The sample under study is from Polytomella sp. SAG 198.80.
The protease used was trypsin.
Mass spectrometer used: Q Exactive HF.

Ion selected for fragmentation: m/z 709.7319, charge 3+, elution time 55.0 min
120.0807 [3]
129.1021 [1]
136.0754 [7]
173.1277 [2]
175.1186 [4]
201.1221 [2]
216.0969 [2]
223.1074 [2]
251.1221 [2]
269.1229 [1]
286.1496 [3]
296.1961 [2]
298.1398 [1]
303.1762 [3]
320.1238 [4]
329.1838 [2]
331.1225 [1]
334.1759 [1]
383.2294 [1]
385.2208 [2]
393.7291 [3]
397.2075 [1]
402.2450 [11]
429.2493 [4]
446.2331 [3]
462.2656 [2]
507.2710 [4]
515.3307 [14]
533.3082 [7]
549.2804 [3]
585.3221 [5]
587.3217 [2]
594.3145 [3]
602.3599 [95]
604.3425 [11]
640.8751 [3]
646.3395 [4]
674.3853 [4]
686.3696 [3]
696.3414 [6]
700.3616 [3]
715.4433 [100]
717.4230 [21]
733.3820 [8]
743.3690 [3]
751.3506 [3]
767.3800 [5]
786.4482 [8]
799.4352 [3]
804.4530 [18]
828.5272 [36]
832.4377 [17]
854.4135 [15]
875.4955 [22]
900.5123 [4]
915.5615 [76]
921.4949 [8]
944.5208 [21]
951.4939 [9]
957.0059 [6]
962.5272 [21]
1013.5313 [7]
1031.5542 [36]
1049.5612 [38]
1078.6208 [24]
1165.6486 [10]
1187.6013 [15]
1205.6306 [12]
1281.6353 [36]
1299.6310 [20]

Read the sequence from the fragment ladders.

With a charge of 3+, the precursor at m/z 709.7319 amounts to 2126.174 Da as a neutral molecule.

y series, read from the C-terminus, beginning at water plus a proton (19.018):
y1 175.1186: +156.1008 = R
y2 303.1762: +128.0576 = Q
y3 402.2450: +99.0688 = V
y4 515.3307: +113.0857 = L/I
y5 602.3599: +87.0292 = S
y6 715.4433: +113.0834 = L/I
y7 828.5272: +113.0839 = L/I
y8 915.5615: +87.0343 = S
y9 1078.6208: +163.0593 = Y
y10 1165.6486: +87.0278 = S
Subtracting the last y ion from MH+: 961.53 = a stretch of undetermined residues

b-ion series, N-terminus onward, starting at 1.007 (a proton):
b? 462.2656: +461.2583 = a stretch of undetermined residues
b? 533.3082: +71.0426 = A
b? 604.3425: +71.0343 = A
b? 717.4230: +113.0805 = L/I
b? 804.4530: +87.0300 = S
b? 875.4955: +71.0425 = A
b? 962.5272: +87.0317 = S
b? 1049.5612: +87.0340 = S

From these steps alone: [461.2583]AALSASSYSLLSLVQR. Read L as L or I.

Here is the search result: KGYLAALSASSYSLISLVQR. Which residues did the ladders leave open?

KGYL weighs 461.264, for the gap of 461.2583.
Its calculated mass is 2126.174 Da, and the precursor gives 2126.174.

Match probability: 99%
Interpreted peaks: 136.0754 = immonium Y | 173.1277 = int LS-CO | 175.1186 = y1 | 201.1221 = int LS | 286.1496 = y2-NH3 | 303.1762 = y2 | 334.1759 = int GYL | 385.2208 = y3-NH3 | 393.7291 = b8-H2O^2 | 402.2450 = y3 | 429.2493 = b9-H2O^2 | 462.2656 = b4 | 515.3307 = y4 | 533.3082 = b5 | 587.3217 = b6-NH3 | 602.3599 = y5 | 604.3425 = b6 | 715.4433 = y6 | 717.4230 = b7 | 786.4482 = b8-H2O | 804.4530 = b8 | 828.5272 = y7 | 875.4955 = b9 | 915.5615 = y8 | 944.5208 = b10-H2O | 962.5272 = b10 | 1031.5542 = b11-H2O | 1049.5612 = b11 | 1078.6208 = y9 | 1165.6486 = y10 | 1281.6353 = b13-H2O